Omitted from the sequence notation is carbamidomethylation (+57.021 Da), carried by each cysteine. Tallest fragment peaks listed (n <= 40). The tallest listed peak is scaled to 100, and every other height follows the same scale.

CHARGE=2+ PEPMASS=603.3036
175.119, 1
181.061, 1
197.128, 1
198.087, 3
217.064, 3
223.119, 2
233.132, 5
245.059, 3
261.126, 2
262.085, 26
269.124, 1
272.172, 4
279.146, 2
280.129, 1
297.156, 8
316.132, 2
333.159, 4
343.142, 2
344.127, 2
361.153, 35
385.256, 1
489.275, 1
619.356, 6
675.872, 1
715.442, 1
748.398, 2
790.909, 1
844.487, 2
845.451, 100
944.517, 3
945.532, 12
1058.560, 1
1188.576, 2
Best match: M[Oxidation]NVPESFLPR (confidence 99%)
Modifications: oxidation on M1 | Formula: C53H84N14O16S | Precursor error: +1.3 ppm | Explained intensity: 84% | Organism: Nematostella vectensis | Measured neutral mass: 1204.593 Da | Order not shown by the fragments: S6-F7
Peak assignments: y1 (175.119) | internal VP (197.128) | b2-CH4SO (198.087) | b2-NH3 (245.059) | b2 (262.085) | y2 (272.172) | b3-CH4SO (297.156) | a3 (333.159) | b3-H2O (343.142) | b3-NH3 (344.127) | b3 (361.153) | y3 (385.256) | y5 (619.356) | y6 (748.398) | y7 (845.451) | y8 (944.517) | y9 (1058.560)

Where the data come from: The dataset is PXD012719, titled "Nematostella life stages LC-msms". The origin of the sample is Nematostella vectensis. The proteins were cleaved with trypsin. The data come from Q Exactive. Note that fragments of known charge are reported as if singly charged.